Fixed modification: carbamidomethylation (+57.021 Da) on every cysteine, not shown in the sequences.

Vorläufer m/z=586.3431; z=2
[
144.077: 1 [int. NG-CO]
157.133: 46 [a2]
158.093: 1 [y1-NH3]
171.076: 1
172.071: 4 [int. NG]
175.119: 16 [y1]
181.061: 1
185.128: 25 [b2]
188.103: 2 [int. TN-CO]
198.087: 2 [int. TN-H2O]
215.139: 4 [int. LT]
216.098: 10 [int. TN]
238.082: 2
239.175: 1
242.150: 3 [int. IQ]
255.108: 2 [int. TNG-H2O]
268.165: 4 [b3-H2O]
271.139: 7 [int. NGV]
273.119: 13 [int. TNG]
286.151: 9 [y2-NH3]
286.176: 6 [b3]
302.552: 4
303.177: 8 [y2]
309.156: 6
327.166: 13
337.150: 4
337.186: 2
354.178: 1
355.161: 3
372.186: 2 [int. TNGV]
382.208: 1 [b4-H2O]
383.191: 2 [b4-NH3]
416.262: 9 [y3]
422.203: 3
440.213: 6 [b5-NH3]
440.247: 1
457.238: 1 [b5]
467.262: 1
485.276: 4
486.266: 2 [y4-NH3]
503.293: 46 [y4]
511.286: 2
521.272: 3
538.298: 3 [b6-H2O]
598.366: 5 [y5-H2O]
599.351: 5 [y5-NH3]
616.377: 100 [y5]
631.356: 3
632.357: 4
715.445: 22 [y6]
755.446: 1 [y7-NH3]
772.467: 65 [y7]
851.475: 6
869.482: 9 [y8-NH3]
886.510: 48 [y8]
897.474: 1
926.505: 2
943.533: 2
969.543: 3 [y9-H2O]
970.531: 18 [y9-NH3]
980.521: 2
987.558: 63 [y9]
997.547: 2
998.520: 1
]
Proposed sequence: ALTNGVLSIQR - 0.99
Mods: none; Elemental formula: C50H90N16O16; Bonds covered: 9 of 10; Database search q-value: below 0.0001; Order not shown by the fragments: A1-L2

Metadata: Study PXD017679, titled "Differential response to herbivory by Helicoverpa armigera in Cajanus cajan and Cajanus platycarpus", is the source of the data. Organism: Cajanus cajan. Leaf proteomes of pod borer susceptible Cajanus cajan and resistant wild relative Cajanus platycarpus are compared after Helicoverpa armigera herbivory. The design likely includes control and herbivore-fed leaves at time points such as 96 h. Recorded for this sample: material: leaf. The enzyme used for digestion was trypsin. Measured on Q Exactive HF.